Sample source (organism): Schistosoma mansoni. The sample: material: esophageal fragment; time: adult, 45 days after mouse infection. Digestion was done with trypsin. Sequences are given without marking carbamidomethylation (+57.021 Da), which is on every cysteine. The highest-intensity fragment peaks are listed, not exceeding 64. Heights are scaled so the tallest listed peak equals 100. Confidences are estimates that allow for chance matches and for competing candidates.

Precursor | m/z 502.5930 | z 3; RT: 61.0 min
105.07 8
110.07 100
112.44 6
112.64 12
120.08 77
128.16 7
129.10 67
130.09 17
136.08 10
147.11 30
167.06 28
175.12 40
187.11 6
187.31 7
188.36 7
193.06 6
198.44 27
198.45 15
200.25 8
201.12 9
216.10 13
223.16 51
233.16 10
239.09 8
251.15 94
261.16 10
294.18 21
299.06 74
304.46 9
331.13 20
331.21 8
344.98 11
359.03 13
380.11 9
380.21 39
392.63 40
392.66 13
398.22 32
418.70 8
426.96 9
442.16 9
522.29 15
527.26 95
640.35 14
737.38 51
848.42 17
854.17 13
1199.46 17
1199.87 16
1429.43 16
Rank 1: HLFELESQDLFK, 99%
Calculated mass: 1504.7562 Da; Explained intensity: 62%; Bonds covered: 8 of 11; Source protein: Eh domain containing/past-1-related (A0A3Q0KCZ7); Location: 263-274; Taxon: Schistosoma mansoni; Precursor neutral mass: 1504.757 Da; Order not shown by the fragments: H1-L2, S7-Q8, D9-L10
Fragment matches:
105.07 8 ?
110.07 100 H immonium
112.44 6 ?
112.64 12 ?
120.08 77 F immonium
128.16 7 ?
129.10 67 y1-H2O+
130.09 17 y1-NH3+
136.08 10 ?
147.11 30 y1+
167.06 28 ?
175.12 40 ?
187.11 6 ?
187.31 7 ?
188.36 7 ?
193.06 6 ?
198.44 27 ?
198.45 15 ?
200.25 8 ?
201.12 9 ?
216.10 13 internal SQ
223.16 51 a2+
233.16 10 internal LF-CO
239.09 8 ?
251.15 94 b2+
261.16 10 internal LF
294.18 21 y2+
299.06 74 ?
304.46 9 ?
331.13 20 internal SQD
331.21 8 ?
344.98 11 ?
359.03 13 ?
380.11 9 ?
380.21 39 b3-H2O+
392.63 40 ?
392.66 13 ?
398.22 32 b3+
418.70 8 ?
426.96 9 ?
442.16 9 ?
522.29 15 y4+
527.26 95 b4+
640.35 14 b5+
737.38 51 y6+
848.42 17 y7-H2O+
854.17 13 ?
1199.46 17 ?
1199.87 16 ?
1429.43 16 ?